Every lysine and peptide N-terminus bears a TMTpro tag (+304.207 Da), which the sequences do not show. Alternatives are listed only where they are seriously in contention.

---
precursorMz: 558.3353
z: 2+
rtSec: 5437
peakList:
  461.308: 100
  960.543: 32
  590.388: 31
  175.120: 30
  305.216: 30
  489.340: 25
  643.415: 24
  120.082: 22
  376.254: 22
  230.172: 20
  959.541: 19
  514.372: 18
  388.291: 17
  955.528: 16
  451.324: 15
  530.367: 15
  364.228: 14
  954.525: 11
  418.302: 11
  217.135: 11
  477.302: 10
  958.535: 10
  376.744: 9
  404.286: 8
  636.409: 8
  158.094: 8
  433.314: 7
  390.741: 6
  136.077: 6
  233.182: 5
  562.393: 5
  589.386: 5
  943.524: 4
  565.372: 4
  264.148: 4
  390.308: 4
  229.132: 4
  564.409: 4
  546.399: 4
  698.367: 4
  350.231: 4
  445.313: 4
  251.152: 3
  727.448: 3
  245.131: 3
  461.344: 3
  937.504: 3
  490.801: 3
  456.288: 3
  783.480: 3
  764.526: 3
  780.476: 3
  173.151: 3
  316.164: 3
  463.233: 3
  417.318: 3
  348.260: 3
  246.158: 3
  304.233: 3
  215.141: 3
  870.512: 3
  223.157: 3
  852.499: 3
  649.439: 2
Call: LFAFSAR, very strong, 99%
Elemental formula: C47[13C]7H83N11[15N]2O12
Calculated mass: 1114.6460 Da
Explained intensity: 21%
Cleavages seen: 6 of 6
Source protein: Anoctamin-8 (Ano8, Q6PB70)
Position in protein: 1016-1022
Order taken from the database: none
Fragment ions:
120.082: immonium F
158.094: y1-NH3
175.120: y1
229.132: y2-NH3
246.158: y2
305.216: whole tag
316.164: y3-NH3
390.308: a1
418.302: b1
463.233: y4-NH3
565.372: b2
636.409: b3
698.367: y6
783.480: b4
852.499: b5-H2O
870.512: b5

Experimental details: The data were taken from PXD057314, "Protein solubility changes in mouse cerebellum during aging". The sample was sourced from Mus musculus. Experimental condition: run type: fraction series; material: cerebellum; fraction: 42. Enzymatic digestion was performed using trypsin. Acquisition: HCD on Orbitrap Exploris 480.